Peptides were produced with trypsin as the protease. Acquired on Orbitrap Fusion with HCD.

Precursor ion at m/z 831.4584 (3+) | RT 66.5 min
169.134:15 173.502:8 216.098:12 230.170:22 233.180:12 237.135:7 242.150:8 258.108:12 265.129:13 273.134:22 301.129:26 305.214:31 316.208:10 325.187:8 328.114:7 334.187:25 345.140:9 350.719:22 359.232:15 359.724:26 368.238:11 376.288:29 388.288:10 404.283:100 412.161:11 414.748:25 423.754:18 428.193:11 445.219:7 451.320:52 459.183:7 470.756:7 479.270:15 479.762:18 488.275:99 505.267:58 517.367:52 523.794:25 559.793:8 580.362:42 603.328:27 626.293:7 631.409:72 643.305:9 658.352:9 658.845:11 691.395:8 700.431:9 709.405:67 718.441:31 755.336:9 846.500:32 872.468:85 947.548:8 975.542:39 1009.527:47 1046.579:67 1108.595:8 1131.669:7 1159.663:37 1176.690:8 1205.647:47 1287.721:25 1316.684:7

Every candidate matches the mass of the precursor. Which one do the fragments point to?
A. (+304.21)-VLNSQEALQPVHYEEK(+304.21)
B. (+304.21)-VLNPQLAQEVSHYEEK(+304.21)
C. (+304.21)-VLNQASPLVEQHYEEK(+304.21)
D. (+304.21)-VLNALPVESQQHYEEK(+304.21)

Option A, (+304.21)-VLNSQEALQPVHYEEK(+304.21).

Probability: 99%
Annotated peaks: 216.10 [internal SQ], 237.14 [internal VH], 242.15 [internal LQ], 258.11 [internal QE], 273.13 [internal HY-CO], 301.13 [internal HY], 305.21 [cleaved tag], 325.19 [internal QPV], 334.19 [internal PVH], 345.14 [internal SQE], 376.29 [a(1)], 404.28 [b(1)], 451.32 [y(1)], 459.18 [internal NSQE], 505.27 [y(5)²⁺], 517.37 [b(2)], 580.36 [y(2)], 603.33 [y(7)²⁺], 626.29 [internal PVHYE], 631.41 [b(3)], 658.35 [y(8)-H2O²⁺], 658.85 [y(8)-NH3²⁺], 691.40 [y(3)-H2O], 700.43 [b(4)-H2O], 709.41 [y(3)], 718.44 [b(4)], 755.34 [internal PVHYEE], 846.50 [b(5)], 872.47 [y(4)], 947.55 [a(6)], 975.54 [b(6)], 1009.53 [y(5)], 1046.58 [b(7)], 1108.60 [y(6)], 1131.67 [a(8)], 1159.66 [b(8)], 1205.65 [y(7)], 1287.72 [b(9)], 1316.68 [y(8)-NH3]